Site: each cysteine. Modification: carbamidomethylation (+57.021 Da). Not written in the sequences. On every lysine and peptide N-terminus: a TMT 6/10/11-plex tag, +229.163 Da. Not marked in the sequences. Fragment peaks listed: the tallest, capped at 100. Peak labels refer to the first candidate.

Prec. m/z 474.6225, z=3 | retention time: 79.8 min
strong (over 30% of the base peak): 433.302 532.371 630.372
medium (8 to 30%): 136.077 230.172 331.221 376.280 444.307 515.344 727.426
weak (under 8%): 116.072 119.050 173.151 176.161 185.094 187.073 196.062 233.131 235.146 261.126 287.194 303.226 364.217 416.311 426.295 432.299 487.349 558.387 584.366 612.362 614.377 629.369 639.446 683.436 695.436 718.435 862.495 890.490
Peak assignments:
m/z 376.280: y(1)+ +K
m/z 433.302: y(2)+ +G
m/z 532.371: y(3)+ +V
m/z 695.436: y(4)+ +Y
m/z 331.221: b(1)+ +T
m/z 444.307: b(2)+ +L
m/z 515.344: b(3)+ +A
m/z 630.372: b(4)+ +D
m/z 727.426: b(5)+ +P
m/z 890.490: b(6)+ +Y
m/z 426.295: b(2)-H2O+
m/z 612.362: b(4)-H2O+
m/z 303.226: a(1)+
m/z 416.311: a(2)+
m/z 487.349: a(3)+
m/z 862.495: a(6)+
m/z 187.073: AD internal
m/z 233.131: PY-CO internal
m/z 261.126: PY internal
m/z 136.077: immonium Y
m/z 230.172: whole tag
Proposed peptide: TLADPYVGK
How sure: very strong, 99%
PTMs: only the fixed ones; Theoretical neutral mass: 1420.8332 Da; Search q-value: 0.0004; Protein: Elongation factor G (Dhaf_2972, B8FYS2); Organism: Desulfitobacterium hafniense; Measured neutral mass: 1420.846 Da

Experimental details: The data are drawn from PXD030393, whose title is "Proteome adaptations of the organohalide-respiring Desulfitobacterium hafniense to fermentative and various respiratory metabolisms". Sample: Desulfitobacterium hafniense DCB-2. Sample conditions: strain: DCB-2; material: cells; extract: OFF-Gel peptide fraction; fraction: 06. Proteins were subjected to digestion with trypsin. Mass spectrometer Orbitrap Fusion Lumos, fragmentation HCD.